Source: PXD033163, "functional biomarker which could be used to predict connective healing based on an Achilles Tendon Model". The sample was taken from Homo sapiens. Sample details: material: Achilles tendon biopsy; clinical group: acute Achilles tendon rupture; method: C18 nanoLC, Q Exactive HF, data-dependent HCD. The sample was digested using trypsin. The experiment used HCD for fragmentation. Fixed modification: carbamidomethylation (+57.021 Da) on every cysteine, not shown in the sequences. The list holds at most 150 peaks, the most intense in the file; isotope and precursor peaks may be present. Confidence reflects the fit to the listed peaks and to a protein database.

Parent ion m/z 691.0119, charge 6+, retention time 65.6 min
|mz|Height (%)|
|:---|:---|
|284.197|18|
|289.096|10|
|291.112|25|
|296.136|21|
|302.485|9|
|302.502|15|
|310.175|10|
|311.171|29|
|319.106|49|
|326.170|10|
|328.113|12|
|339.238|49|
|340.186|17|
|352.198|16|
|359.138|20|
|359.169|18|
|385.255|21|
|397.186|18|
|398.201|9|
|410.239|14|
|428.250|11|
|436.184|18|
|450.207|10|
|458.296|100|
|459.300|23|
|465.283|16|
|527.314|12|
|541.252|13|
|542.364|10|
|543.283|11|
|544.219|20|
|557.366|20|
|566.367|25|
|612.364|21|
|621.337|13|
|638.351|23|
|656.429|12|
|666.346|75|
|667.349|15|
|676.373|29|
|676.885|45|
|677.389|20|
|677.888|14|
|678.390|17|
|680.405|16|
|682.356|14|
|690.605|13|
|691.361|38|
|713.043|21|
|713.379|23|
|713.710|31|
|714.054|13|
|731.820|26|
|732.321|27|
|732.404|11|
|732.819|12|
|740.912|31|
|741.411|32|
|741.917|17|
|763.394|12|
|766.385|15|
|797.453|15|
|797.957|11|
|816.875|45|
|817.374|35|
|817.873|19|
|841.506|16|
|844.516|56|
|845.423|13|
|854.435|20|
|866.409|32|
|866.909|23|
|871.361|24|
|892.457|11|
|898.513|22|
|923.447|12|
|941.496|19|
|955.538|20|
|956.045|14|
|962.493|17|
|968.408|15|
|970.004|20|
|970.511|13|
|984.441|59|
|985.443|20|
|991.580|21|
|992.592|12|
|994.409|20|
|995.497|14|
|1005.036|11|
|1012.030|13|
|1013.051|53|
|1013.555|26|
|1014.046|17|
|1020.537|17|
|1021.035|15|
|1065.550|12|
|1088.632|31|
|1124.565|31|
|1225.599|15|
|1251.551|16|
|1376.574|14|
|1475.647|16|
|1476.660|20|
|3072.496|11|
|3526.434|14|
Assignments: no assignments
Interpretation: not identified
Neutral mass: 4140.028 Da